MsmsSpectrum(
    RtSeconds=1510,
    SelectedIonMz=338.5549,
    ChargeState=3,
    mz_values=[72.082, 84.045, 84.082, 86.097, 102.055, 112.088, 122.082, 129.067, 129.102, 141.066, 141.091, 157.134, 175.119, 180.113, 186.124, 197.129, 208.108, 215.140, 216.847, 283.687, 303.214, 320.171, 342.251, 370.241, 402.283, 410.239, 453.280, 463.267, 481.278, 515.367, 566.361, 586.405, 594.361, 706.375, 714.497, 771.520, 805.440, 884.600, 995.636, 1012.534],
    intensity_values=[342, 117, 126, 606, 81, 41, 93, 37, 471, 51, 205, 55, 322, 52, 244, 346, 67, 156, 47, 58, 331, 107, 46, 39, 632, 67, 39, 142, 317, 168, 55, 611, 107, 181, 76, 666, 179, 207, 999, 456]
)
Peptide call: ELGKAIVKR
Probability correct: 0.99
Formula: C45H84N14O12
Monoisotopic mass: 1012.6393 Da
Error: +3.5 ppm
Explained intensity: 58%
Backbone bonds with an ion: 8 of 8
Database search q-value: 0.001
Peak labels: 72.082 [imm V], 84.045 [imm E-H2O], 84.082 [imm K-NH3], 86.097 [imm L/I], 102.055 [a(1)], 112.088 [imm R-NH3], 175.119 [y(1)], 186.124 [internal GK], 215.140 [a(2)], 303.214 [y(2)], 402.283 [y(3)], 410.239 [b(4)-H2O], 481.278 [b(5)-H2O], 515.367 [y(4)], 586.405 [y(5)], 594.361 [b(6)-H2O], 714.497 [y(6)], 771.520 [y(7)], 884.600 [y(8)]

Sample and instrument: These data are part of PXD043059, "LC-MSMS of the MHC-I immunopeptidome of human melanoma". Organism: Homo sapiens. Sample details: extract: MHC class I immunoprecipitated peptides. No protease step here; the peptides were measured undigested. Note that the instrument was orbitrap.